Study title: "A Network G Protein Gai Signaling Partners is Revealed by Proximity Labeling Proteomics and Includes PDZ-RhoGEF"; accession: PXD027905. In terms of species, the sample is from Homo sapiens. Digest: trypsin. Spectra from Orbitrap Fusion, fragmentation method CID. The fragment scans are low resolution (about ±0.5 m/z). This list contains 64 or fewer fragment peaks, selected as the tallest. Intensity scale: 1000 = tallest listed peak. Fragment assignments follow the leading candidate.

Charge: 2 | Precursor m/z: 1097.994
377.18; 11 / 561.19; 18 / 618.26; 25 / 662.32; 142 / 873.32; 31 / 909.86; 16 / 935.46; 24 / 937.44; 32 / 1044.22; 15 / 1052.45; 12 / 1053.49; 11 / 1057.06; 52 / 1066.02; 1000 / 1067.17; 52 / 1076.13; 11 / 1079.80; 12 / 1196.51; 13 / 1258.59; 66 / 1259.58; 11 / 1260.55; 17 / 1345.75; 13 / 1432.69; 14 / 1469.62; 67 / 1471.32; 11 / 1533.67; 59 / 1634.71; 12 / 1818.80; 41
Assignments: 662.32 is y6, 935.46 is y9 +SAD, 1258.59 is y12 +PPE, 1432.69 is y14 +SS, 1818.80 is y17 +PC[+57.0215]E, 377.18 is b1 +[+229.1629]-M[+15.9949], 937.44 is b6, 1260.55 is b9 +PPE, 1533.67 is b12 +SAD, 1634.71 is b13 +T, 1259.58 is y12 iso1
Peptide call: [+229.1629]-M[+15.9949]PC[+57.0215]ESSPPESADTPTSTR, probability 0.90
Formula: C85[13C]4H144N23[15N]O36S2 | Share of listed intensity explained: 24% | From protein: Proliferation marker protein Ki-67 (MKI67, P46013) | Location: 1371-1388 | Taxon: Homo sapiens | Precursor neutral mass: 2193.973 Da | Residues whose order the peaks leave open: P2-E4, P7-E9, S10-D12, P14-R18